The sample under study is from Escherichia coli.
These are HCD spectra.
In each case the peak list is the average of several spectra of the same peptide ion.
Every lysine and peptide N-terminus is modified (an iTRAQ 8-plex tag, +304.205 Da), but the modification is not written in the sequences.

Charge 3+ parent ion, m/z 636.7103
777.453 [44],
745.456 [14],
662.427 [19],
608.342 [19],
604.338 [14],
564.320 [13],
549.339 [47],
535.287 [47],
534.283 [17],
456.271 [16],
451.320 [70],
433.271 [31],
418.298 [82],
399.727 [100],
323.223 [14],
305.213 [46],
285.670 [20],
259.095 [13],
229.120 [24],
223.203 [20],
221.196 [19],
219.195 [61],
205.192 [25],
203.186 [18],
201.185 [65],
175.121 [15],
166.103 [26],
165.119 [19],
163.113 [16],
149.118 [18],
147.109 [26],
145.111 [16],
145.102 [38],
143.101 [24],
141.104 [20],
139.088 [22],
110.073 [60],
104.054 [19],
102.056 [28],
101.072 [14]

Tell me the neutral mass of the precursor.
That works out to 1907.109 Da: (m/z − 1.00728) × 3.

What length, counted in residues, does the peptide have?
Number of residues: 11.

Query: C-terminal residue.
K = lysine.

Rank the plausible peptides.
- QHLDIFSALQK [99%]

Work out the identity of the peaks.
399.727 -> b4++, 451.320 -> y1, 110.073 -> H immonium, 305.213 -> whole tag, 433.271 -> b1, 285.670 -> b2++, 456.271 -> b5++, 101.072 -> Q immonium, 564.320 -> b7-H2O++

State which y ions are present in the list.
y1.